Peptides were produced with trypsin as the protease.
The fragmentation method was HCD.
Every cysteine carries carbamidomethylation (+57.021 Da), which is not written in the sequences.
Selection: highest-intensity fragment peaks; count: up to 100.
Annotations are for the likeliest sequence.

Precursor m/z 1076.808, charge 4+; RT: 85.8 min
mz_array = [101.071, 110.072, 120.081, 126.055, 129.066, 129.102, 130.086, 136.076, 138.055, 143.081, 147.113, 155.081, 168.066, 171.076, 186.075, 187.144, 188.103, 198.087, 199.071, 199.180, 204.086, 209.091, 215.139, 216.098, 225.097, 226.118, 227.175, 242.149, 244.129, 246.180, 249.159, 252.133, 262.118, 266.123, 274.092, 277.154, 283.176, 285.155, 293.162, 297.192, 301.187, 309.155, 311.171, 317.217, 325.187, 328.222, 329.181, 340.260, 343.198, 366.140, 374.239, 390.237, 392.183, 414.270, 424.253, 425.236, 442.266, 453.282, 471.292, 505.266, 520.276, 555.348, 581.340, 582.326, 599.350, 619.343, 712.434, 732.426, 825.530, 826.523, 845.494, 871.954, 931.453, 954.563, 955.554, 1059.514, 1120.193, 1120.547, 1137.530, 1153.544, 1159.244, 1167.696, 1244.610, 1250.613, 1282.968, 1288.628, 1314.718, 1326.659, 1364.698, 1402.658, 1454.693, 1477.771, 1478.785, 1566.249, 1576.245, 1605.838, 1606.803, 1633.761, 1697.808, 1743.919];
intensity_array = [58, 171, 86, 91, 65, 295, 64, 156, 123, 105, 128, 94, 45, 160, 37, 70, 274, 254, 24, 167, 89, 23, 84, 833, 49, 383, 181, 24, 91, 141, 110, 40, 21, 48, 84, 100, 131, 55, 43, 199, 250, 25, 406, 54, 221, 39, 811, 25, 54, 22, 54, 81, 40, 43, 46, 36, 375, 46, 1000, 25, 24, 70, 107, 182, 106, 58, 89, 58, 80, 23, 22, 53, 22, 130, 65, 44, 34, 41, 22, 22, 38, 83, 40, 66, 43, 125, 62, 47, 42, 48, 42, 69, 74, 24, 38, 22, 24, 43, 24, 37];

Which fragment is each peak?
{"y1 +K": 147.11, "y2 +V": 246.18, "y3 +A": 317.22, "y4 +G": 374.24, "y5 +P": 471.29, "y6 +Q": 599.35, "y7 +I": 712.43, "y9 +EL": 954.56, "y15^2+": 871.95, "y27^2+": 1566.25, "y32^3+": 1250.61, "b2 +NT": 216.10, "b3 +L": 329.18, "b4 +I": 442.27, "b5 +I": 555.35, "y1-H2O": 129.10, "y1-NH3": 130.09, "y6-NH3": 582.33, "y28-H2O^2+": 1606.80, "b2-H2O": 198.09, "b2-NH3": 199.07, "b3-H2O": 311.17, "b4-H2O": 424.25, "b4-NH3": 425.24, "a2": 188.10, "a3": 301.19, "a4": 414.27, "internal GA": 129.07, "internal PG": 155.08, "internal TL-CO": 187.14, "internal LI-CO": 199.18, "internal TL": 215.14, "internal SH": 225.10, "internal QP": 226.12, "internal LI": 227.18, "internal IQ": 242.15, "internal DK": 244.13, "internal IY-CO": 249.16, "internal FN": 262.12, "internal HQ": 266.12, "internal IY": 277.15, "internal PGAV": 325.19, "internal TLI": 328.22, "internal LII": 340.26, "internal DKV": 343.20, "internal IIY": 390.24, "internal YLD": 392.18, "internal IYLD": 505.27, "internal YLDK": 520.28, "Q immonium": 101.07, "H immonium": 110.07, "F immonium": 120.08, "Y immonium": 136.08}

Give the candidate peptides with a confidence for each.
NTLIIYLDKVSHSEDDCLAFKVHQYFNVELIQPGAVK
Certainty: 0.99
Other candidates: -

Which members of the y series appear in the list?
y1, y2, y3, y4, y5, y6, y7, y9, y15, y27 and y32.

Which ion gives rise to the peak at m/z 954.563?
m/z 954.563 is assigned as y9, that is, the last 9 residues (ELIQPGAVK), charge 1+.

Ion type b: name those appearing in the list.
b2, b3, b4 and b5.